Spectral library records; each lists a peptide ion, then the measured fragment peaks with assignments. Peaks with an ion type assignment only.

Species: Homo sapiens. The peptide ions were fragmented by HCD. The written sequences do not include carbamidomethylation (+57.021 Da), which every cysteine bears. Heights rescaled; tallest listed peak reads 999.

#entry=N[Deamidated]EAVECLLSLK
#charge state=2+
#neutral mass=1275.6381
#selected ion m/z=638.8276
102.055 : 155 <immonium E>
129.103 : 139 <y1-H2O>
130.087 : 91 <y1-NH3>
143.117 : 175 <int. AV-CO>
147.113 : 212 <y1>
171.113 : 112 <int. AV>
173.129 : 31 <int. LS-CO>
201.124 : 103 <int. LS>
217.082 : 468 <a2>
229.119 : 113 <int. VE>
245.077 : 999 <b2>
260.197 : 105 <y2>
288.119 : 25 <a3>
290.082 : 20 <int. EC>
298.105 : 25 <b3-H2O>
316.114 : 452 <b3>
347.229 : 193 <y3>
385.152 : 37 <int. ECL-H2O>
387.187 : 20 <a4>
403.166 : 25 <int. ECL>
415.180 : 38 <b4>
460.314 : 112 <y4>
502.235 : 24 <int. VECL>
573.398 : 40 <y5>
733.428 : 180 <y6>
844.467 : 27 <y7-H2O>
862.470 : 705 <y7>
961.537 : 273 <y8>
1032.573 : 279 <y9>
ID confidence: very strong

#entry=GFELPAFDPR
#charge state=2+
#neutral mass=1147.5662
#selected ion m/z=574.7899
84.045 : 18 <immonium E-H2O>
86.097 : 117 <immonium L/I>
102.055 : 62 <immonium E>
120.081 : 206 <immonium F>
141.102 : 16 <int. PA-CO>
169.097 : 39 <int. PA>
175.119 : 53 <y1>
177.102 : 404 <a2>
205.097 : 513 <b2>
215.139 : 32 <int. EL-CO>
235.108 : 30 <int. FD-CO>
243.133 : 18 <int. EL>
255.145 : 22 <y2-NH3>
263.103 : 27 <int. FD>
272.172 : 999 <y2>
306.145 : 15 <a3>
334.139 : 310 <b3>
351.680 : 26 <y6++>
431.192 : 119 <int. PAFD>
544.279 : 15 <b5>
605.299 : 17 <y5>
702.357 : 452 <y6>
815.443 : 42 <y7>
944.483 : 28 <y8>
ID confidence: very strong

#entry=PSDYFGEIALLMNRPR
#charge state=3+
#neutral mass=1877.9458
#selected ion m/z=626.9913
120.082 : 465 <immonium F>
136.076 : 282 <immonium Y>
157.098 : 615 <a2>
157.109 : 55 <y1-H2O>
175.120 : 69 <y1>
185.093 : 673 <b2>
185.130 : 27 <int. IA>
187.072 : 177 <int. GE>
272.173 : 171 <y2>
282.111 : 271 <b3-H2O>
298.212 : 40 <int. IAL>
300.120 : 825 <b3>
366.133 : 48 <int. SDY>
435.190 : 451 <a4>
463.185 : 213 <b4>
525.296 : 62 <y4-NH3>
542.330 : 82 <y9++>
635.359 : 357 <y11++>
656.338 : 151 <y5-NH3>
708.898 : 453 <y12++>
769.417 : 61 <y6-NH3>
790.424 : 439 <y13++>
847.942 : 553 <y14++>
891.461 : 999 <y15++>
ID confidence: very strong

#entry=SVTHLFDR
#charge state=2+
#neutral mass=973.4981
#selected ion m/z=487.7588
110.072 : 211 <immonium H>
158.092 : 23 <y1-NH3>
159.113 : 892 <a2>
175.120 : 362 <y1>
187.109 : 307 <b2>
201.124 : 20 <int. VT>
211.120 : 59 <int. TH-CO>
221.104 : 39 <int. TH-H2O>
223.156 : 43 <int. HL-CO>
239.115 : 296 <int. TH>
251.151 : 75 <int. HL>
273.118 : 40 <y2-NH3>
288.156 : 52 <b3>
290.147 : 46 <y2>
334.188 : 11 <int. THL-H2O>
344.184 : 623 <y5++>
352.199 : 97 <int. THL>
385.703 : 58 <y6-H2O++>
394.708 : 602 <y6++>
397.221 : 68 <a4>
407.203 : 54 <b4-H2O>
420.189 : 20 <y3-NH3>
425.215 : 91 <b4>
435.237 : 11 <y7-H2O++>
437.216 : 402 <y3>
444.243 : 71 <y7++>
478.753 : 96 <precursor-H2O++>
510.305 : 36 <a5>
513.249 : 27 <int. HLFD>
533.275 : 36 <y4-NH3>
538.299 : 48 <b5>
550.301 : 999 <y4>
687.360 : 517 <y5>
770.396 : 51 <y6-H2O>
788.408 : 857 <y6>
800.400 : 29 <b7>
ID confidence: very strong

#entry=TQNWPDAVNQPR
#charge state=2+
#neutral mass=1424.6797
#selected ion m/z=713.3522
101.072 : 40 <immonium Q>
159.092 : 35 <immonium W>
175.120 : 81 <y1>
202.120 : 13 <a2>
212.104 : 49 <b2-H2O>
213.089 : 51 <b2-NH3>
230.115 : 459 <b2>
243.110 : 30 <int. QN>
255.147 : 25 <y2-NH3>
272.173 : 94 <y2>
273.136 : 139 <int. NW-CO>
301.131 : 41 <int. NW>
327.132 : 56 <b3-NH3>
344.158 : 300 <b3>
400.230 : 13 <y3>
448.734 : 38 <y8++>
502.243 : 87 <a4>
513.209 : 29 <b4-NH3>
514.277 : 81 <y4>
530.239 : 72 <b4>
541.773 : 12 <y9++>
590.284 : 11 <y10-NH3++>
613.347 : 49 <y5>
625.296 : 15 <int. PDAVNQ>
684.383 : 233 <y6>
704.835 : 44 <precursor-NH3++>
799.411 : 69 <y7>
879.440 : 22 <y8-NH3>
896.463 : 999 <y8>
1082.544 : 127 <y9>
1179.557 : 41 <y10-NH3>
1196.586 : 193 <y10>
ID confidence: very strong